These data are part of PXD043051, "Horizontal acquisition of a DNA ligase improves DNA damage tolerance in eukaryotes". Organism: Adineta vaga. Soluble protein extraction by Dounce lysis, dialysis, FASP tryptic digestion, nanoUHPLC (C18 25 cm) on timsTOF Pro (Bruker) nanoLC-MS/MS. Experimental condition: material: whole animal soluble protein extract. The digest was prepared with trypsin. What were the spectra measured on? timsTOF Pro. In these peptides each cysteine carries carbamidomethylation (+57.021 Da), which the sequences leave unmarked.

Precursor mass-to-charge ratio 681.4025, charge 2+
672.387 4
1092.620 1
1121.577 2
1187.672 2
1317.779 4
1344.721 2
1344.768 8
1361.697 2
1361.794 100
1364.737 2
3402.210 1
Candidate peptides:
1) RLNTLITFVER [60%]
Neutral mass: 1360.790 Da
Assignments:
precursor-H2O++	672.387
y9+	1092.620
b10+	1187.672
precursor+	1361.794